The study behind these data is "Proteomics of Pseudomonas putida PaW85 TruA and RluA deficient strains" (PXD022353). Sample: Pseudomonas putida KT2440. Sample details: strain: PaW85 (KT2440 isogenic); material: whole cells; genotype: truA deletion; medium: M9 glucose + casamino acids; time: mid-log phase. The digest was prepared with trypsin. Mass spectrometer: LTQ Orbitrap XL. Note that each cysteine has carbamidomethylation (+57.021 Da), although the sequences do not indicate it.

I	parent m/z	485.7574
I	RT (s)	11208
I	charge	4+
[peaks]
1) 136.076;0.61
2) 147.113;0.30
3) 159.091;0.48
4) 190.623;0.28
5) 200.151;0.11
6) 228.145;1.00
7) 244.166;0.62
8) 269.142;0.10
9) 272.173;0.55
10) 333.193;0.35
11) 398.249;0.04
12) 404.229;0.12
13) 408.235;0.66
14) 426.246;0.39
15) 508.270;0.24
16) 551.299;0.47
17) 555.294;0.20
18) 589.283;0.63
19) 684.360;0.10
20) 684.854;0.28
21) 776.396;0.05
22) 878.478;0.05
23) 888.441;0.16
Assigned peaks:
147.113,y1 +K
333.193,y2 +W
404.229,y3 +A
551.299,y4 +F
878.478,y7 +DLV
508.270,y8^2 +H
228.145,b2 +RA
426.246,b4 +PT
555.294,b5 +E
589.283,b10^2
684.360,y11-H2O^2
684.854,y11-NH3^2
408.235,b4-H2O
269.142,b5-H2O^2
888.441,b15-H2O^2
200.151,a2
398.249,a4
159.091,Imm-W
Ranked matches:
* RAPTEQEIHDLVFAWK (confidence 99%)
Mods: none | Molecular formula: C89H134N24O25 | Backbone bonds with an ion: 10 of 15 | From protein: Bifunctional purine biosynthesis protein PurH (purH, Q88DK3) | Order not fixed by the main ion series: R1-A2, P3-T4, Q6-I8, L11-V12